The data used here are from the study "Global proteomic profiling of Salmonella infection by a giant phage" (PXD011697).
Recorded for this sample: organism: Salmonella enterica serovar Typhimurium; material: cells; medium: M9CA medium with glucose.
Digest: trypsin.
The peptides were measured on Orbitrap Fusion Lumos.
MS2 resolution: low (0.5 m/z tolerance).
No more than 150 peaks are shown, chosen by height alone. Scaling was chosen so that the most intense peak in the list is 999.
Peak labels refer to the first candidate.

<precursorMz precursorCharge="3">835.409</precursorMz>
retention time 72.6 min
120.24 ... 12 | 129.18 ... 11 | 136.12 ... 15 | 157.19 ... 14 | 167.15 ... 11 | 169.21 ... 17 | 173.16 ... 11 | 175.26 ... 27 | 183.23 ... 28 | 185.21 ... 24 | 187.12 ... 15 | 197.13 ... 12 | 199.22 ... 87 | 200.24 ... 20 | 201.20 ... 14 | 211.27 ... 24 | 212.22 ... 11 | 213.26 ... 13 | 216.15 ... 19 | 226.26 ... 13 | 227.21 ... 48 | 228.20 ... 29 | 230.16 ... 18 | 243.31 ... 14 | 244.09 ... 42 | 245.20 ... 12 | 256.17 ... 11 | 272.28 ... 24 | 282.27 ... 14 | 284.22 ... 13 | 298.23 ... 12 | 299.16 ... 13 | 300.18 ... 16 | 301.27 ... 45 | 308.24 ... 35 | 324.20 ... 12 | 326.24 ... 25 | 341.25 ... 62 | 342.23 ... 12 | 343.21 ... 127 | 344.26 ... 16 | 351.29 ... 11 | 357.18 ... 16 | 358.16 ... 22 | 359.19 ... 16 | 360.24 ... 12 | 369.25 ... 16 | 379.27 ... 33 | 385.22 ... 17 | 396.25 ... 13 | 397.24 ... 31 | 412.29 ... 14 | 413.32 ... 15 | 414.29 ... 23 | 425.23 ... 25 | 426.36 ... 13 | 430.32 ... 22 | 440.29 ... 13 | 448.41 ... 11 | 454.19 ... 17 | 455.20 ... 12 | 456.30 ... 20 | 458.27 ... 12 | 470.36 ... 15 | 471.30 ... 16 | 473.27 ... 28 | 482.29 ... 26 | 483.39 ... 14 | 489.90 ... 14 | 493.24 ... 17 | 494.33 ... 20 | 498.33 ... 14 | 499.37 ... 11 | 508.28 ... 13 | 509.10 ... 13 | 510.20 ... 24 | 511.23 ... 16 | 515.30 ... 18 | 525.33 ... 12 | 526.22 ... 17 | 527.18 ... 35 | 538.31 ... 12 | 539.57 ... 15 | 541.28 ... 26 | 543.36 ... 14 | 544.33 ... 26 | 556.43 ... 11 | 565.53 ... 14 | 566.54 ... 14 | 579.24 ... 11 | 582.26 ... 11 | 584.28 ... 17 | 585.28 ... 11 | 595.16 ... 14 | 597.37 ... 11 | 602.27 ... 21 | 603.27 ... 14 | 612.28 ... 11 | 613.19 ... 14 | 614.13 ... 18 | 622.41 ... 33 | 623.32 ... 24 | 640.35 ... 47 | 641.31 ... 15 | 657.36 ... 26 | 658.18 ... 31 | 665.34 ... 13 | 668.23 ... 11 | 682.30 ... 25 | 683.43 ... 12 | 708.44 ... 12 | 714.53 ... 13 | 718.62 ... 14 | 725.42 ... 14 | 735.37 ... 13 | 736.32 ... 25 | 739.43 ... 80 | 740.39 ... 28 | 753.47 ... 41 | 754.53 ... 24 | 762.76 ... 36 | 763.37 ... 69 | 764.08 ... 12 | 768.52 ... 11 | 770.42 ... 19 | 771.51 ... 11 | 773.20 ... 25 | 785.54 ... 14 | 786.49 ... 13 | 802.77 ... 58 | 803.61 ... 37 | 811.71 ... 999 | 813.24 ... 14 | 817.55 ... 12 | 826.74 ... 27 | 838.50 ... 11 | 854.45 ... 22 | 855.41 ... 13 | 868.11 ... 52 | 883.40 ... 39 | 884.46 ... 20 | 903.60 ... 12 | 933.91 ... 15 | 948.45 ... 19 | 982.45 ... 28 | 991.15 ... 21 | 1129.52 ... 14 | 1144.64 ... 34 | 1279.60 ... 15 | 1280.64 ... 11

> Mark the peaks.
y1 +R 175.26
y2 +P 272.28
y3 +A 343.21
y6 +SGD 602.27
y7 +H 739.43
y8 +D 854.45
y9 +Q 982.45
y15^2+ 811.71
y16^2+ +L 868.11
b2 +LL 227.21
b3 +N 341.25
y3-NH3 326.24
b6-NH3 682.30
a2 199.22
b6-NH3 isotope 683.43
y7 isotope 740.39
y8 isotope 855.41

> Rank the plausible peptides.
LLNENDALPPLANFQDHSGDAPR, 99%